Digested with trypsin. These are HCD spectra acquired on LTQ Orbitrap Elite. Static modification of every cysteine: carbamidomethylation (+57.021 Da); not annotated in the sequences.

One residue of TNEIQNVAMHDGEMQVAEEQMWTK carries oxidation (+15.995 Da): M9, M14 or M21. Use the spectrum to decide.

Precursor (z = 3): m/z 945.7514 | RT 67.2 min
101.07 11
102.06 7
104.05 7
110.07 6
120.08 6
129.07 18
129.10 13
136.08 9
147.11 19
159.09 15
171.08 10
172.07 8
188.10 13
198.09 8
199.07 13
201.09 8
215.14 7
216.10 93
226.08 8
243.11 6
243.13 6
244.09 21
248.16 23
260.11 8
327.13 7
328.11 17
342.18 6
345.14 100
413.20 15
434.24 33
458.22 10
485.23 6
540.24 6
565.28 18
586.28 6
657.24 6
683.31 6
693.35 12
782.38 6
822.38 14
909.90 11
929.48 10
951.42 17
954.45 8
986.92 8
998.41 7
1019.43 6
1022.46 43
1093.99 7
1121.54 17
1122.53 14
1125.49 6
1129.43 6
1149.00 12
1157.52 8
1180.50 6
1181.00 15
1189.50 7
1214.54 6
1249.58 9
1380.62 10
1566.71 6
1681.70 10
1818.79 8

M9 is the modified position, so the peptide reads TNEIQNVAM[+15.9949]HDGEMQVAEEQMWTK. The ion evidence from y15++ at 909.90, y11 at 1380.62 and y14 at 1681.70 matches a modified M9 and not a modification on M14. y4 at 565.28, y7 at 951.42 and y8 at 1022.46 can be explained by M9 but not by M21.

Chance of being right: 99%
Fragment ions: 147.11: y1; 248.16: y2; 434.24: y3; 565.28: y4; 693.35: y5; 822.38: y6; 951.42: y7; 1022.46: y8; 1121.54: y9; 1249.58: y10; 1380.62: y11; 1566.71: y13; 1681.70: y14; 1818.79: y15; 909.90: y15++; 1125.49: y19++; 1189.50: y20++; 216.10: b2; 345.14: b3; 458.22: b4; 586.28: b5; 129.10: y1-H2O; 1157.52: y20-CH4SO++; 1180.50: y20-H2O++; 1181.00: y20-NH3++; 198.09: b2-H2O; 199.07: b2-NH3; 327.13: b3-H2O; 328.11: b3-NH3; 683.31: b6-NH3; 782.38: b7-NH3; 188.10: a2; 201.09: internal AE; 215.14: internal EI-CO; 226.08: internal NE-H2O; 243.11: internal QN; 243.13: internal EI; 244.09: internal NE; 260.11: internal MQ; 342.18: internal QNV; 101.07: imm. Q; 102.06: imm. E; 104.05: imm. M; 110.07: imm. H; 159.09: imm. W